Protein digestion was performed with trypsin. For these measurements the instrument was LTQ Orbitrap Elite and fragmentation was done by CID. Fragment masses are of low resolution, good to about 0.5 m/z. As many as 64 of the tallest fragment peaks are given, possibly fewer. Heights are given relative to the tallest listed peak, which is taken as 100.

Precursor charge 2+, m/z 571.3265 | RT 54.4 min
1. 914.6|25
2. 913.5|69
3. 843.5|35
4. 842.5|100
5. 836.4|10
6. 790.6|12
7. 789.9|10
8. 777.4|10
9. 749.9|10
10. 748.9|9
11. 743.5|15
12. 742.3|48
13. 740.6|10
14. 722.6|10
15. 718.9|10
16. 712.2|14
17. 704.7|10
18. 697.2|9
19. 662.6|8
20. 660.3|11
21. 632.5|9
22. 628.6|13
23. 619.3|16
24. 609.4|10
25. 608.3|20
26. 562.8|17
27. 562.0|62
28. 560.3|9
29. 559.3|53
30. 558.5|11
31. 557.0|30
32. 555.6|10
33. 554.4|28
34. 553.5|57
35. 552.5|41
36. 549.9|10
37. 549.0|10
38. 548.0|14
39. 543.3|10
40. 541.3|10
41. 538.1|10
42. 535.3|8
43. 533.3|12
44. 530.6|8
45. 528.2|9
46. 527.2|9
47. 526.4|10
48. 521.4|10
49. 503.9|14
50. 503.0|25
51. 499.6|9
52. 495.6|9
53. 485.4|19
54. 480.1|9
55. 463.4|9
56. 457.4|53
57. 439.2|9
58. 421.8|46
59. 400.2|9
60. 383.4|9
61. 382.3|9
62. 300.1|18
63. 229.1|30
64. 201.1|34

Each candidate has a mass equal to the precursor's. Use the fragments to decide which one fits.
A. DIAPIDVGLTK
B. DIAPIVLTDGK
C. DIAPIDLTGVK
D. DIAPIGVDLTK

Best fit: B
Matched b and y fragment ions: 7 for A, 10 for B, 7 for C and 7 for D.

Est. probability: 0.90
Matched peaks: 842.5 [y8+], 913.5 [y9+], 562.0 [p-H2O++], 457.4 [y9++], 421.8 [y8++], 843.5 [y8+ 13C], 201.1 [a2+], 229.1 [b2+], 914.6 [y9+ 13C], 300.1 [b3+], 533.3 [y5+], 722.6 [b7+], 632.5 [y6+]